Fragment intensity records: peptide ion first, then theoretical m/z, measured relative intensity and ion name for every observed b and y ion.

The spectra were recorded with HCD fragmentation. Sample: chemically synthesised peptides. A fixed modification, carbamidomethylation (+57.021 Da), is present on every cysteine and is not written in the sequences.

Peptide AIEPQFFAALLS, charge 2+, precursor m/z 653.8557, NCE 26
106.050	231	y1
185.128	477	b2
219.134	608	y2
314.171	217	b3
621.361	74	y6
686.351	138	b6
833.419	81	b7
904.456	312	b8
975.493	999	b9
993.540	110	y9
1088.578	881	b10

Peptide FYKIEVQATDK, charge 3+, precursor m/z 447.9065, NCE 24
147.113	146	y1
217.616	26	y4²⁺
262.140	166	y2
281.645	85	y5²⁺
311.139	121	b2
331.179	66	y6²⁺
341.184	154	b5²⁺
363.187	275	y3
390.718	130	b6²⁺
395.701	6	y7²⁺
434.225	999	y4
439.234	53	b3
452.243	14	y8²⁺
454.747	117	b7²⁺
490.266	22	b8²⁺
516.290	951	y9²⁺
552.318	84	b4
562.283	555	y5
597.822	952	y10²⁺
661.352	191	y6
681.361	567	b5
780.429	253	b6
790.394	206	y7
903.478	312	y8
908.488	31	b7
979.525	8	b8

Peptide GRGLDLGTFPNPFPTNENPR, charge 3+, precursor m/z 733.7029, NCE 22
272.172	19	y2
384.235	5	b4
385.711	8	b8²⁺
386.215	22	y3
414.204	240	y7²⁺
459.246	28	b9²⁺
487.738	3	y8²⁺
499.262	22	b5
507.772	31	b10²⁺
515.257	7	y4
536.265	363	y9²⁺
564.793	139	b11²⁺
593.286	11	y10²⁺
612.346	15	b6
613.320	188	b12²⁺
629.300	15	y5
641.812	684	y11²⁺
669.368	20	b7
686.854	377	b13²⁺
715.347	82	y12²⁺
730.348	29	y6
735.380	12	b14²⁺
765.870	3	y13²⁺
770.416	81	b8
785.904	7	b15²⁺
794.381	9	y14²⁺
827.401	999	y7
842.926	6	b16²⁺
907.447	8	b17²⁺
917.484	452	b9
964.469	10	b18²⁺
964.979	10	y17²⁺
974.469	47	y8
1014.537	4	b10
1071.522	194	y9
1071.540	194	y19²⁺
1128.580	210	b11
1185.565	27	y10
1282.617	54	y11
1372.701	52	b13

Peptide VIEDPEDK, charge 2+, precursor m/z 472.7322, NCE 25
147.113	10	y1
213.160	389	b2
244.621	6	y4²⁺
262.140	53	y2
342.202	23	b3
366.656	2	y6²⁺
391.182	5	y3
423.198	77	y7²⁺
457.229	23	b4
488.235	356	y4
554.282	1	b5
603.262	122	y5
683.325	3	b6
732.305	999	y6
798.352	2	b7
845.389	159	y7

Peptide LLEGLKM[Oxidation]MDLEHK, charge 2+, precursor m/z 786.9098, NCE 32
147.113	432	y1
227.175	623	b2
284.172	999	y2
413.239	460	b4
526.298	551	y4
609.305	435	y10²⁺
641.325	125	y5
673.826	437	y11²⁺
730.368	312	y12²⁺
919.401	387	y7
1047.496	565	y8
1047.521	565	b9
1160.605	105	b10
1217.602	141	y10
1289.648	405	b11

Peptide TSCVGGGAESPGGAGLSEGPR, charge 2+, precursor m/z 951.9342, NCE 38
175.119	67	y1
189.087	72	b2
272.172	78	y2
329.193	553	y3
349.118	154	b3
448.186	22	b4
458.236	64	y4
499.257	33	y11²⁺
505.208	10	b5
545.268	140	y5
562.229	12	b6
658.352	38	y6
690.288	22	b8
715.373	146	y7
786.410	71	y8
843.432	80	y9
900.453	148	y10
997.506	999	y11
1084.538	569	y12
1213.581	255	y13
1284.618	142	y14
1341.639	157	y15
1398.661	204	y16
1455.682	660	y17
1554.751	109	y18

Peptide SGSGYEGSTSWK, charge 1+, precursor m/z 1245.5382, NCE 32
147.113	23	y1
333.192	89	y2
420.224	230	y3
452.178	37	b5
521.272	440	y4
581.220	109	b6
608.304	238	y5
638.242	59	b7
665.325	999	y6
725.274	71	b8
794.368	393	y7
826.321	130	b9
913.353	152	b10
957.431	141	y8
1014.453	207	y9
1099.433	140	b11
1101.485	176	y10
1158.506	59	y11

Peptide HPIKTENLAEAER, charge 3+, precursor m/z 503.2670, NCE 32
175.119	277	y1
235.119	178	b2
304.162	35	y2
344.685	31	y6²⁺
348.203	37	b3
353.698	29	b6²⁺
375.199	202	y3
410.719	32	b7²⁺
467.261	30	b8²⁺
502.780	31	b9²⁺
504.241	999	y4
575.278	717	y5
580.799	200	y10²⁺
637.341	65	y11²⁺
685.867	380	y12²⁺
688.362	173	y6
802.405	136	y7
931.448	47	y8
1032.496	107	y9
1160.591	39	y10

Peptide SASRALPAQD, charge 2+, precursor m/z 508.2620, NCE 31
134.045	51	y1
159.076	35	b2
262.103	167	y2
293.669	59	b6²⁺
333.140	30	y3
342.195	260	b7²⁺
377.714	100	b8²⁺
402.210	40	b4
430.193	224	y4
441.743	26	b9²⁺
473.247	94	b5
543.277	6	y5
586.331	999	b6
683.383	24	b7
754.421	617	b8
770.416	6	y7
857.448	36	y8
882.479	33	b9

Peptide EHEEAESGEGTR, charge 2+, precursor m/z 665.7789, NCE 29
175.119	40	y1
267.109	678	b2
333.188	116	y3
396.151	299	b3
519.252	128	y5
525.194	142	b4
596.231	52	b5
601.258	480	y11²⁺
606.284	304	y6
735.327	353	y7
806.364	408	y8
935.406	500	y9
1064.449	999	y10